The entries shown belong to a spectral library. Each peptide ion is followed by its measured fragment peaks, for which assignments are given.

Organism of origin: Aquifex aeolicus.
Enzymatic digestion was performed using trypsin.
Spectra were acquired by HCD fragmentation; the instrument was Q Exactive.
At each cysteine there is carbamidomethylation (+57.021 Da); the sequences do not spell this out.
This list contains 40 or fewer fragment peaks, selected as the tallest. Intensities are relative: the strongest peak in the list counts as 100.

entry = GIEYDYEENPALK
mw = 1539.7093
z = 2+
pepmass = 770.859
# M/Z	Rel. Int.	Annotation
169.10	15	int. PA
171.11	100	b2
175.12	8
201.12	9
215.14	16	int. IE-CO
226.15	9
243.13	11	int. IE
244.16	27
247.11	18
260.20	12	y2
265.12	33	int. EY-CO
275.10	19	int. EY-H2O
279.10	11	int. YD
282.18	11	int. PAL
293.11	17	int. EY
300.15	49	b3
301.16	9
340.19	9
382.14	10
390.13	21	int. EYD-H2O
408.14	21	int. EYD
428.29	67	y4
542.33	29	y5
615.81	9
623.20	10
642.38	8
649.36	12
671.37	36	y6
713.84	12
720.40	10
737.32	8
738.39	10
753.36	8
782.39	8
800.42	47	y7
819.48	8
963.48	52	y8
1078.51	80	y9
1241.57	47	y10
1370.61	21	y11
//
How sure: 0.99

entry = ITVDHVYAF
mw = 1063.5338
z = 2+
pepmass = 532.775
# M/Z	Rel. Int.	Annotation
157.13	22
166.09	100	y1
175.12	31
187.07	19
187.14	74	a2
197.13	19	b2-H2O
201.12	32
215.14	76	b2
229.12	21
231.11	91
237.12	25	y2
239.09	26
244.09	36
249.12	40
259.11	36
352.16	39	int. VDH
439.23	17
451.23	23	int. VDHV
452.23	17
453.21	20	int. TVDH
488.75	54
526.26	40
552.28	42
566.29	35	b5
607.33	26
639.35	26
659.82	43
665.37	33	b6
720.41	20
767.33	28
768.39	39
786.38	21
828.42	32	b7
834.50	32
839.43	80
850.41	19	y7
878.54	23
949.53	31
951.45	27	y8
976.48	38
//
How sure: 0.99

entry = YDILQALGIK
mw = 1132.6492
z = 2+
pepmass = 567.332
# M/Z	Rel. Int.	Annotation
159.09	12
175.12	11
183.15	10
185.17	11
187.11	13
187.14	13
199.18	17
201.12	57	int. DI-CO
207.11	13
215.14	26
221.19	17
229.12	19	int. DI
233.09	30
235.11	13
242.15	19	int. LQ
243.13	14
244.17	12
251.10	50	a2
279.10	95	b2
313.19	14	int. LQA
317.22	32	y3
355.23	13	int. ILQ
392.18	21	b3
430.30	21	y4
466.27	11
483.30	16
501.34	35	y5
596.38	10
612.37	28	y6-NH3
629.40	59	y6
630.40	11
673.42	10
742.48	100	y7
744.47	14
759.38	17
793.49	11
855.56	71	y8
904.49	11
915.56	19
970.59	50	y9
//
How sure: 0.99